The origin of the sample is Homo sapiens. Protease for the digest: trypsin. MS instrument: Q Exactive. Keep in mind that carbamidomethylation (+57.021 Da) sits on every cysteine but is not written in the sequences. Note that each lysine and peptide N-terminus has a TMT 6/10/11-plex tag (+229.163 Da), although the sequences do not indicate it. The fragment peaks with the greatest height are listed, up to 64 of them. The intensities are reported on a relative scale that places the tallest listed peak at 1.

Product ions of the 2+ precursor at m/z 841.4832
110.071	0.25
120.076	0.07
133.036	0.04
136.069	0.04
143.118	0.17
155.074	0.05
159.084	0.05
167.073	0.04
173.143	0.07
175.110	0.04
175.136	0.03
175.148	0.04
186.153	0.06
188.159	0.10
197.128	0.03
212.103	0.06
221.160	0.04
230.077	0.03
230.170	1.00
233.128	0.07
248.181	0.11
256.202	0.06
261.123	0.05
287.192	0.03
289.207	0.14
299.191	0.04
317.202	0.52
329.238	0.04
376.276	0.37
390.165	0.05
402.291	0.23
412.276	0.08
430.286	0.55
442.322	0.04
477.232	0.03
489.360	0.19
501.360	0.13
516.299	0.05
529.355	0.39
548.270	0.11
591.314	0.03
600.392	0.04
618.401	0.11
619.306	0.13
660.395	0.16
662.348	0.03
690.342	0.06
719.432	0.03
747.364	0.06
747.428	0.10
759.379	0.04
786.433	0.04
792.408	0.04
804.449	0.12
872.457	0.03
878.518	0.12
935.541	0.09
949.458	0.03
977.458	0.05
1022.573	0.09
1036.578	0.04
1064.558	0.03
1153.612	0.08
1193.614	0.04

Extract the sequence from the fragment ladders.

The precursor, m/z 841.4832 with charge state 2+, has neutral mass 1680.952 Da.

y series from the C-terminal end, starting value H2O + H+ (19.018):
y1 376.276: +357.258 = K(+229.16)
y2 489.360: +113.084 = L/I
y3 618.401: +129.041 = E
y5 878.518: +260.117 = a gap that fits L/I + M(+15.99), or P + Y (order open)
y6 935.541: +57.023 = G
y7 1022.573: +87.032 = S
y8 1153.612: +131.039 = M
Beyond the last y ion, up to the whole peptide (MH+): 528.35 = residues not identified by this step

b series read N-terminus first; origin at a proton (1.007):
b1 317.202: +316.195 = S with the terminal +229.16
b2 430.286: +113.084 = L/I
b3 529.355: +99.069 = V
b4 660.395: +131.040 = M
b5 747.428: +87.033 = S
b6 804.449: +57.021 = G
b8 1064.558: +260.109 = a gap that fits L/I + M(+15.99), or P + Y (order open)
b9 1193.614: +129.056 = E
(MH+ - H2O) less the final b ion: 470.33 = a gap that fits K(+229.16) + L/I (order open)

Sequence with mass gaps: SLVMSG[260.109]ELK. Each L may be isoleucine.

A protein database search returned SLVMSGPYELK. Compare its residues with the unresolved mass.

The gap of 260.109 is PY, calculated 260.116.
Its calculated mass is 1680.953 Da, and the precursor gives 1680.952.

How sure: firm
Fragment ions: 230.170 intact tag, 233.128 internal-PY-CO, 261.123 internal-PY, 289.207 a(1), 317.202 b(1), 376.276 y(1), 390.165 internal-PYE, 402.291 a(2), 412.276 b(2)-H2O, 430.286 b(2), 489.360 y(2), 501.360 a(3), 529.355 b(3), 600.392 y(3)-H2O, 618.401 y(3), 660.395 b(4), 719.432 a(5), 747.428 b(5), 786.433 b(6)-H2O, 804.449 b(6), 878.518 y(5), 935.541 y(6), 1022.573 y(7), 1064.558 b(8), 1153.612 y(8), 1193.614 b(9)